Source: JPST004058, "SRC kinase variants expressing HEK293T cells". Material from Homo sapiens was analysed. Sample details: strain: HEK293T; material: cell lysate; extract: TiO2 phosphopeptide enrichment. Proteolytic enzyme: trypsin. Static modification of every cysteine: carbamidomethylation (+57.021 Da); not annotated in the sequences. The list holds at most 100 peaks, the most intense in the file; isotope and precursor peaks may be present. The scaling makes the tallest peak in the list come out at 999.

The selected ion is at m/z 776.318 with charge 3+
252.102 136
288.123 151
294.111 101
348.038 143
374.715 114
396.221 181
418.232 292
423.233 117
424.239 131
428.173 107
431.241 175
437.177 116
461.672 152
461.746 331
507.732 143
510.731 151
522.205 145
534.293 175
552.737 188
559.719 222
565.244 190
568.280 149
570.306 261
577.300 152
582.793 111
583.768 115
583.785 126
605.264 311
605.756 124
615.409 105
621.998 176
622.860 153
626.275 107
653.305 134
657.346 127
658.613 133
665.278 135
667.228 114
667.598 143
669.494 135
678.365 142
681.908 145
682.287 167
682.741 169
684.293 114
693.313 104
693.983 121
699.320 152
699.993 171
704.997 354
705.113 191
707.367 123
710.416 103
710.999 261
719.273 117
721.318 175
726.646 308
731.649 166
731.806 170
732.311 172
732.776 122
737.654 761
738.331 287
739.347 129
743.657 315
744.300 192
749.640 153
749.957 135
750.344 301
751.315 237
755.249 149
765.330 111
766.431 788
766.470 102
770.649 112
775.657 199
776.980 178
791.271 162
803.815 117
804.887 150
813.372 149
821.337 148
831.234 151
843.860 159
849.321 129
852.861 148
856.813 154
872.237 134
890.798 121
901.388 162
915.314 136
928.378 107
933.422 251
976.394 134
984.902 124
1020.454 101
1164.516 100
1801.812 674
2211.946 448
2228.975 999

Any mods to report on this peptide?
Yes, this peptide has phosphorylation on S5 and phosphorylation on S15.

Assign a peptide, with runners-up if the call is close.
#1 GTEAS(ph)PPQNNSGSSS(ph)PVFTFR (90%)

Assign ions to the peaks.
423.233 -> y(3) | 570.306 -> y(4) | 766.431 -> y(6) | 933.422 -> y(7) | 1020.454 -> y(8) | 510.731 -> y(8)²⁺ | 1164.516 -> y(10) | 626.275 -> y(11)²⁺ | 852.861 -> y(15)²⁺ | 1801.812 -> y(16) | 901.388 -> y(16)²⁺ | 984.902 -> y(17)²⁺ | 288.123 -> b(3) | 374.715 -> y(6)-H2O²⁺ | 418.232 -> y(7)-H3PO4²⁺ | 461.746 -> y(8)-H3PO4²⁺ | 731.806 -> y(13)-NH3²⁺ | 843.860 -> y(15)-H2O²⁺ | 976.394 -> y(17)-NH3²⁺ | 428.173 -> b(5)-H3PO4 | 750.344 -> b(8)-H3PO4 | 743.657 -> precursor-H3PO4³⁺ | 770.649 -> precursor-NH3³⁺ | 732.311 -> y(13)-NH3²⁺ isotope

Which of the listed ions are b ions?
b3.

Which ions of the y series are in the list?
y3, y4, y6, y7, y8, y10, y11, y15, y16 and y17.